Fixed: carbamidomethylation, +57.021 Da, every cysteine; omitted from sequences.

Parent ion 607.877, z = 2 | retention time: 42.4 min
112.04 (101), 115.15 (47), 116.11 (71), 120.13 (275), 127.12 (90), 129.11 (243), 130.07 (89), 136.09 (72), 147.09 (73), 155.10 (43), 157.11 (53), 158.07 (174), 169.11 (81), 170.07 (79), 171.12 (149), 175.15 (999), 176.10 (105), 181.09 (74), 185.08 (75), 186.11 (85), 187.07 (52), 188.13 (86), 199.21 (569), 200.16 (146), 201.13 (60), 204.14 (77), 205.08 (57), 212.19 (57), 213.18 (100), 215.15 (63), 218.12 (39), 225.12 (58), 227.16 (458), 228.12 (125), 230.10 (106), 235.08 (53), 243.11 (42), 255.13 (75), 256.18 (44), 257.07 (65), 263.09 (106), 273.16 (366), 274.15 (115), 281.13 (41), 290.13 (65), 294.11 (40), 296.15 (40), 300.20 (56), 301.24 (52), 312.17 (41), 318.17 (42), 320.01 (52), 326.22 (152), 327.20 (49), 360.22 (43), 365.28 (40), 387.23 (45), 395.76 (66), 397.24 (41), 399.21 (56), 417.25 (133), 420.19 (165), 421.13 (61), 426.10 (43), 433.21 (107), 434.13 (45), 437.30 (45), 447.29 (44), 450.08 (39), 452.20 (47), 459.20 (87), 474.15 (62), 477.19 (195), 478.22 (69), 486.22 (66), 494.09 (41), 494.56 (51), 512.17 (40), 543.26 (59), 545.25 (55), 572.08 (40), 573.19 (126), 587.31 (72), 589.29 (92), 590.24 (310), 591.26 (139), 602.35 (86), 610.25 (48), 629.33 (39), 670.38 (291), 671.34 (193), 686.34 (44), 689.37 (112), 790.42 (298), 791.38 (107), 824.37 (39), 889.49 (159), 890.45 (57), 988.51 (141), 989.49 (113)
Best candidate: IIVVTSGKGGVGK (confident)
PTMs: none; Formula: C54H99N15O16; Share of listed intensity explained: 34%; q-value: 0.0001; Taxon: Escherichia coli; Measured neutral mass: 1213.739 Da
Peak labels: a2 (199.21), b2 (227.16), y6^2 (273.16), y9 (790.42), b7 (670.38), y1-H2O (129.11), y10 (889.49), b3 (326.22), y11 (988.51), y5 (417.25), y11+i (989.49), y8 (689.37), y9+i (791.38), y7 (602.35), y2-H2O (186.11), y2 (204.14), y1 (147.09), y10+i (890.45), y5-H2O (399.21), y6 (545.25), y4 (360.22), a4 (397.24)

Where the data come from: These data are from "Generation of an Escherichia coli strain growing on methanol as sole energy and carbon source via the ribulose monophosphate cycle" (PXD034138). The material is from Escherichia coli. The protease here was trypsin. The spectra were recorded on Orbitrap Fusion Lumos. The fragment scans are low resolution (about ±0.5 m/z).